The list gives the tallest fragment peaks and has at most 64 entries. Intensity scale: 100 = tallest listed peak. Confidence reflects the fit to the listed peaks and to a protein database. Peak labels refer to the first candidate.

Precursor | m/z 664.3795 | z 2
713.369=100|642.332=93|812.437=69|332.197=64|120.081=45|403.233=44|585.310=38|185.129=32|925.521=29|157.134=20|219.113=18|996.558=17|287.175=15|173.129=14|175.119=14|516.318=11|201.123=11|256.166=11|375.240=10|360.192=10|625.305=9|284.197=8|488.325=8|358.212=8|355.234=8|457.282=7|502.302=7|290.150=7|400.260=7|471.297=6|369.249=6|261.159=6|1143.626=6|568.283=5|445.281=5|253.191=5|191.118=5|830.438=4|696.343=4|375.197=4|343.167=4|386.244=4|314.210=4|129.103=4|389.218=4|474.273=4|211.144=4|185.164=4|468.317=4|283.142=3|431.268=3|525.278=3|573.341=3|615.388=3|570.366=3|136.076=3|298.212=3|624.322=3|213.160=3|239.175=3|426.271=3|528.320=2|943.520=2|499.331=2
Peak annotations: y1 (175.119), y7 (585.310), y8 (642.332), y9 (713.369), y10 (812.437), y11 (925.521), y12 (996.558), y13 (1143.626), b2 (185.129), b3 (332.197), b4 (403.233), b5 (516.318), b6 (615.388), y7-NH3 (568.283), y8-NH3 (625.305), y9-NH3 (696.343), a2 (157.134), a4 (375.240), a5 (488.325), internal LV-CO (185.164), internal FA-CO (191.118), internal LV (213.160), internal FA (219.113), internal LF (261.159), internal AGPG (283.142), internal ALV (284.197), internal ALVA (355.234), internal FALV (431.268), internal LFAL (445.281), immonium F (120.081)
ID: ALFALVAGPGAGGAR
Est. probability: 99%
Monoisotopic mass: 1326.7408 Da
Precursor mass error: +2.7 ppm
Matched intensity: 79%
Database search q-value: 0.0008
Source protein: E3 ubiquitin-protein ligase listerin (LOC126912747, A0A9R0EBW1)
Organism: Spodoptera frugiperda
Residues whose order the peaks leave open: A1-L2, P9-A14

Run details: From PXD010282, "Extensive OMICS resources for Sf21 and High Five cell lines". The study's record names Spodoptera frugiperda and Trichoplusia ni. Sample details: strain: Sf21; material: cells; extract: tryptic peptides, high pH reversed-phase prefractionated; method: MaxQuant Andromeda peak list, HCD FTMS. Cleaved with trypsin. Processing: isotope clusters collapsed and converted to charge 1; other peaks left as measured.